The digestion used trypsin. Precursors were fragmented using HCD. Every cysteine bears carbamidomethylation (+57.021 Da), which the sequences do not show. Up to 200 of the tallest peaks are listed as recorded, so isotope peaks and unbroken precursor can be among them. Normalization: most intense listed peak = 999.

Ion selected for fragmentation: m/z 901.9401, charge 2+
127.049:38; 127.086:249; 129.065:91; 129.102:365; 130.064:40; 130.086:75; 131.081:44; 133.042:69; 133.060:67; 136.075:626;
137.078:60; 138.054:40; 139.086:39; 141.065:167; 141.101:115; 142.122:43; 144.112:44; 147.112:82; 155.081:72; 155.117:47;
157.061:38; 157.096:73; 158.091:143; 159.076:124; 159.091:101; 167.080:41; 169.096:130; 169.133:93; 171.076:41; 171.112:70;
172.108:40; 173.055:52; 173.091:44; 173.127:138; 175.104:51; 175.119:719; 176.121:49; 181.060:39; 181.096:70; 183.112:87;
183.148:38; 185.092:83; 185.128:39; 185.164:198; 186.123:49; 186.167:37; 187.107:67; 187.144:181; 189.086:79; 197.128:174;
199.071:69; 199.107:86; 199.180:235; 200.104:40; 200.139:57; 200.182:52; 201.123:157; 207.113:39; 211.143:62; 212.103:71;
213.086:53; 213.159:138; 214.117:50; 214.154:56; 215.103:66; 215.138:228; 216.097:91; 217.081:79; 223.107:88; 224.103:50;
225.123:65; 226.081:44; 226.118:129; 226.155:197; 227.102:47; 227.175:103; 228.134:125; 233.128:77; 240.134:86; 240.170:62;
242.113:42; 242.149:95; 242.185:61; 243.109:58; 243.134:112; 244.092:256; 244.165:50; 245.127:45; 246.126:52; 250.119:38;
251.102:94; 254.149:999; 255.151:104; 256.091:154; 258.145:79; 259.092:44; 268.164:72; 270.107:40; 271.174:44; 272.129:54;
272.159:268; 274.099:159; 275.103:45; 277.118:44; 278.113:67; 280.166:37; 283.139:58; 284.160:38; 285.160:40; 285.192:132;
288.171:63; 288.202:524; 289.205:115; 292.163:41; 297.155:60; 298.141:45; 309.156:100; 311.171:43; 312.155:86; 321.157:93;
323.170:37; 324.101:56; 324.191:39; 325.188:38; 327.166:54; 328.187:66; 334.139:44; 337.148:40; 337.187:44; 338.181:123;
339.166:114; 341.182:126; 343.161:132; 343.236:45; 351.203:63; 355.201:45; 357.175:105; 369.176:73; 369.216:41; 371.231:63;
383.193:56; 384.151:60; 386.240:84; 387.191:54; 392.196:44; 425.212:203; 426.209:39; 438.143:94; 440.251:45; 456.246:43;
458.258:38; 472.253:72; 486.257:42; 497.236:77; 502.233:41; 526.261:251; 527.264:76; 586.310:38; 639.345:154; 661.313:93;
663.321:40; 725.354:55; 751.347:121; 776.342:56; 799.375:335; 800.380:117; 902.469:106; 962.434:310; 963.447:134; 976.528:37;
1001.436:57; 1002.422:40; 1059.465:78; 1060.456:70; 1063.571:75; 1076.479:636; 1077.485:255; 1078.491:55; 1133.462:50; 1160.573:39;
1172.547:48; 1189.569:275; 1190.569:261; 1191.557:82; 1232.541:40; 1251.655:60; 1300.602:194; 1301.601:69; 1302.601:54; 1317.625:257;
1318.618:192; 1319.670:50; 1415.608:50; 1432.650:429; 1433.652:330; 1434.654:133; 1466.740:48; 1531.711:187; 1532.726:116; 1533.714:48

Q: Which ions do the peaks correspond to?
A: 175.119 [y1 +R], 338.181 [y2 +Y], 425.212 [y3 +S], 526.261 [y4 +T], 639.345 [y5 +I], 799.375 [y6 +C], 962.434 [y7 +Y], 1076.479 [y8 +N], 1189.569 [y9 +L], 1317.625 [y10 +Q], 1432.650 [y11 +D], 1531.711 [y12 +V], 159.076 [b2 +GT], 272.159 [b3 +I], 371.231 [b4 +V], 486.257 [b5 +D], 158.091 [y1-NH3], 321.157 [y2-NH3], 1059.465 [y8-NH3], 1172.547 [y9-NH3], 1300.602 [y10-NH3], 1415.608 [y11-NH3], 141.065 [b2-H2O], 254.149 [b3-H2O], 131.081 [a2], 244.165 [a3], 343.236 [a4], 458.258 [a5], 171.076 [internal-TS-H2O], 185.164 [internal-IV-CO], 187.107 [internal-VD-CO], 187.144 [internal-TI-CO], 189.086 [internal-TS], 197.128 [internal-TI-H2O], 200.139 [internal-LN-CO], 213.159 [internal-IV], 214.154 [internal-QL-CO], 215.103 [internal-VD], 215.138 [internal-TI], 216.097 [internal-DQ-CO], 223.107 [internal-SY-CO], 228.134 [internal-LN], 242.149 [internal-QL], 244.092 [internal-DQ], 250.119 [internal-NY-CO], 251.102 [internal-SY], 278.113 [internal-NY], 324.101 [internal-YC], 328.187 [internal-IVD], 343.161 [internal-VDQ], 357.175 [internal-DQL], 438.143 [internal-NYC], 456.246 [internal-IVDQ], 133.042 [imm C(cam)], 136.075 [imm Y], 137.078 [imm Y 13C], 176.121 [y1 13C], 186.167 [internal-IV-CO 13C], 255.151 [b3-H2O 13C], 527.264 [y4 13C], 800.380 [y6 13C], 1077.485 [y8 13C], 1078.491 [y8 13C2], 1190.569 [y9 13C], 1301.601 [y10-NH3 13C], 1302.601 [y10-NH3 13C2], 1318.618 [y10 13C], 1433.652 [y11 13C], 1434.654 [y11 13C2], 1532.726 [y12 13C]

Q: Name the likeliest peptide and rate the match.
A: GTIVDQLNYCITSYR - 99%

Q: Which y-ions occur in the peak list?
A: y1, y2, y3, y4, y5, y6, y7, y8, y9, y10, y11 and y12.

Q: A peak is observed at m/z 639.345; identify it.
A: Peak at m/z 639.345, assigned y5: the last 5 residues (ITSYR), charge 1+.

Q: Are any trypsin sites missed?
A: No site was missed.